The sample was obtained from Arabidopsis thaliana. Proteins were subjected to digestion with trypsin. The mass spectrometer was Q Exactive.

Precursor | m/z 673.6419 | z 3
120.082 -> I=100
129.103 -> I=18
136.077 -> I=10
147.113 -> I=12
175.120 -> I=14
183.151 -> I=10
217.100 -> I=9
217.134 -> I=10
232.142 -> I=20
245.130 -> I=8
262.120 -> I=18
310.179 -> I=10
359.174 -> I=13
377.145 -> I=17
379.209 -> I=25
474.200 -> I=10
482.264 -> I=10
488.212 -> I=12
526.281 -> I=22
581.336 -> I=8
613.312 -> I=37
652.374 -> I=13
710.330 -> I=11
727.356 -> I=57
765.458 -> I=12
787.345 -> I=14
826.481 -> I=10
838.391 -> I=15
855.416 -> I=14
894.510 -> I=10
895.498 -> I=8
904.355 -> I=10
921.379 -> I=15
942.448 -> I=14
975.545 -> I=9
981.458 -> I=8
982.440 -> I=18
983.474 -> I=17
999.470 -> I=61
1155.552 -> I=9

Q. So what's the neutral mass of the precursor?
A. Multiplying (m/z − 1.00728) by 3 gives a neutral mass of 2017.904 Da.

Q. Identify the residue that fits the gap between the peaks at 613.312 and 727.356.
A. Observed 114.044, residue mass 114.043, matched to asparagine (N).

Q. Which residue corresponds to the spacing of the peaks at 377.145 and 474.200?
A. With a residue mass of 97.053, proline (P) matches the gap of 97.055.

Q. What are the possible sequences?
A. FNDPFNEGVGSQNSFFGR
Certainty: very strong

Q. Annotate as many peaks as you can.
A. 175.12 -> y1 | 232.14 -> y2 | 379.21 -> y3 | 526.28 -> y4 | 613.31 -> y5 | 727.36 -> y6 | 855.42 -> y7 | 942.45 -> y8 | 999.47 -> y9 | 1155.55 -> y11 | 262.12 -> b2 | 377.15 -> b3 | 474.20 -> b4 | 921.38 -> b8 | 710.33 -> y6-NH3 | 838.39 -> y7-NH3 | 981.46 -> y9-H2O | 982.44 -> y9-NH3 | 904.36 -> b8-NH3 | 217.13 -> int. PF-CO | 245.13 -> int. PF | 359.17 -> int. PFN | 120.08 -> imm(F)

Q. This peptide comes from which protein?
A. Alpha-dioxygenase 1 (DOX1, Q9SGH6), residues 97 to 114 (shared; other genes: 3).

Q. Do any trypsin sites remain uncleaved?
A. No, none.

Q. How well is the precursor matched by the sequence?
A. Taking 673.6379 as the calculated m/z, the error equals +5.9 ppm.

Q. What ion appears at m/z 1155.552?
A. The ion y11 gives the peak at m/z 1155.552; it corresponds to the last 11 residues (GVGSQNSFFGR), charge 1+.